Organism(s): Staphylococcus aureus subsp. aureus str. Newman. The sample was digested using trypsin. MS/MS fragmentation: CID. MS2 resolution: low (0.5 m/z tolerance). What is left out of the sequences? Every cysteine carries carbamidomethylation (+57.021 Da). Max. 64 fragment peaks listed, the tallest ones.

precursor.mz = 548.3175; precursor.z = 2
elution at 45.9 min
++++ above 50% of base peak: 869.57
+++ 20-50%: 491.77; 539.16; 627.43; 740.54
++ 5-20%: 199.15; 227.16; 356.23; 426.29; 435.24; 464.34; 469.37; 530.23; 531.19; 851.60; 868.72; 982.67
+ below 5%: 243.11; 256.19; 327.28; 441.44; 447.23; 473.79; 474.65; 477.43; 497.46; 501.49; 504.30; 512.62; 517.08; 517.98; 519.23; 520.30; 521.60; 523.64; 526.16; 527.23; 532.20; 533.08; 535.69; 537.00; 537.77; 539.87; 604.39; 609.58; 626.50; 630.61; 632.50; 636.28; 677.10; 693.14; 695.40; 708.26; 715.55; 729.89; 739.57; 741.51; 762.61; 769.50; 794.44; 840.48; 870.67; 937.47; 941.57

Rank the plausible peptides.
{"IIEIYHATK(+8)": 0.99}

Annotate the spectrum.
{"327.28": "y(3) +ATK(+8)", "464.34": "y(4) +H", "627.43": "y(5) +Y", "740.54": "y(6) +I", "869.57": "y(7) +E", "435.24": "y(7)^2+", "982.67": "y(8) +I", "491.77": "y(8)^2+", "227.16": "b(2) +II", "356.23": "b(3) +E", "469.37": "b(4) +I", "769.50": "b(6) +YH", "840.48": "b(7) +A", "941.57": "b(8) +T", "851.60": "y(7)-18", "426.29": "y(7)-18^2+", "199.15": "a(2)", "441.44": "a(4)", "539.16": "parent-18^2+", "870.67": "y(7) iso1"}

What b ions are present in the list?
b2, b3, b4, b6, b7 and b8.

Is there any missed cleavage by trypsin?
None were missed.